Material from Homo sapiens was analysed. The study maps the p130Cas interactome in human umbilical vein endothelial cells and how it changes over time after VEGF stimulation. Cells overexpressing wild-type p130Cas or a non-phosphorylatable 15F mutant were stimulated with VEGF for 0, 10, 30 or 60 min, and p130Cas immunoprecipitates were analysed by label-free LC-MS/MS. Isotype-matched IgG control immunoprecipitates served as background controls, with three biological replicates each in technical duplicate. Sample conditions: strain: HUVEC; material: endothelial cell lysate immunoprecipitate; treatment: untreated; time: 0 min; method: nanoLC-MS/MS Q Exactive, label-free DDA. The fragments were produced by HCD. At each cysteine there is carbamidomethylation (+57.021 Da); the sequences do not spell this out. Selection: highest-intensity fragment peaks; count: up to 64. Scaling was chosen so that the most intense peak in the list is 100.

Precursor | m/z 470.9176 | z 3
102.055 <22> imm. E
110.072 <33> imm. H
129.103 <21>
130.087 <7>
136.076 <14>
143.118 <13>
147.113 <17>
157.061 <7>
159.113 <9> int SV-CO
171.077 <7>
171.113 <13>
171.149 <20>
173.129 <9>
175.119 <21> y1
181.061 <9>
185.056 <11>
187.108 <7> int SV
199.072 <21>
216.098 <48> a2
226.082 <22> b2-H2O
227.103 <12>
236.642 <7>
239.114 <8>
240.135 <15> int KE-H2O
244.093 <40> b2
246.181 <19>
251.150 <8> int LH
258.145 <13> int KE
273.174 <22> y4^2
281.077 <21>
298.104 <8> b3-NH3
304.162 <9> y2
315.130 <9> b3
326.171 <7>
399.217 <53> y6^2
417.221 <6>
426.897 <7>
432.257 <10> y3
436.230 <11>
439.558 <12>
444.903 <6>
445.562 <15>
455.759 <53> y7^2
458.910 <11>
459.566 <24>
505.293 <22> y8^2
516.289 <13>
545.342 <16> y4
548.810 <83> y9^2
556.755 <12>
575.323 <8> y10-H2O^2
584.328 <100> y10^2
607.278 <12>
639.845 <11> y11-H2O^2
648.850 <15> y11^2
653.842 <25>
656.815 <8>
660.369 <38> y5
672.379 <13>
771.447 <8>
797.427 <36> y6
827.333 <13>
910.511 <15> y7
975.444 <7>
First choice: NEASVLHN[Deamidated]LKER (prob. 0.99)
Modifications: deamidation on N8; Precursor error: +3.3 ppm; Bond coverage: 11 of 11; Precursor neutral mass: 1409.731 Da